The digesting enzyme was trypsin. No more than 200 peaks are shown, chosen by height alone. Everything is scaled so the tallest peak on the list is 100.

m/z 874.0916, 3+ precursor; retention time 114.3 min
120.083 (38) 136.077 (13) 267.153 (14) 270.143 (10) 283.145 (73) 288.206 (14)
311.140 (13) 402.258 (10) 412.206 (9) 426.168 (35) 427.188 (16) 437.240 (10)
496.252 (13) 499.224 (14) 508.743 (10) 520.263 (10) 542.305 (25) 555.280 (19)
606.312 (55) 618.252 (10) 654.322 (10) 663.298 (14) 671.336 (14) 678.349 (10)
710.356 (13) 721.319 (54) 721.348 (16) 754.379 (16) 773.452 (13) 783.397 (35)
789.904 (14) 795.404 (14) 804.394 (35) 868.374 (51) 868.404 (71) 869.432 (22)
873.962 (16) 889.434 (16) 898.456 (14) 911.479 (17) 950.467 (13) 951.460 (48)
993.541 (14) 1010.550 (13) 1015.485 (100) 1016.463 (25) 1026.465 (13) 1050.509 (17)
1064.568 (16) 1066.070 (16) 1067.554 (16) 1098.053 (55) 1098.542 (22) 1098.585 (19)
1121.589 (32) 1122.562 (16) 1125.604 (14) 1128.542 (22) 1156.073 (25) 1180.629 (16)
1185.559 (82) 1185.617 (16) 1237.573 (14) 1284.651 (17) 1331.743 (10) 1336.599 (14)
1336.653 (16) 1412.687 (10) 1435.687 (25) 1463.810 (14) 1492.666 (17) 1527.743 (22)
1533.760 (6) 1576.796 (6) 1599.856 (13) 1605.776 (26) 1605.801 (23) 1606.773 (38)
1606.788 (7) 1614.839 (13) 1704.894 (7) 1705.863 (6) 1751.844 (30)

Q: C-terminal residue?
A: It is arginine (R).

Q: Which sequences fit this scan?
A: FYDPSNQKLDQVGIFFDGM[Oxidation]NLR (99%)

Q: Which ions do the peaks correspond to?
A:
288.206 y2
606.312 y5
721.319 y6
868.404 y7
1015.485 y8
1128.542 y9
1185.559 y10
1284.651 y11
1412.687 y12
1527.743 y13
1098.053 y19^2+
311.140 b2
426.168 b3
1336.599 b11
1435.687 b12
1605.801 b14
950.467 b16^2+
542.305 y5-CH4SO
499.224 y8-H2O^2+
1751.844 y15-NH3
283.145 a2
120.083 imm. F
136.077 imm. Y

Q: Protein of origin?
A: ATP-binding cassette sub-family B member (D915_001064, A0A4E0RJ38), residues 801 to 822.

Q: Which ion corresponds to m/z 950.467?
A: Ion: b16^2+. m/z: 950.467. Corresponds to the first 16 residues (FYDPSNQKLDQVGIFF), charge 2+.

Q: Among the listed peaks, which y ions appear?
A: y2, y5, y6, y7, y8, y9, y10, y11, y12, y13 and y19.

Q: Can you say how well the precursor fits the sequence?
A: By calculation the m/z is 874.0882, which means an error of +3.9 ppm.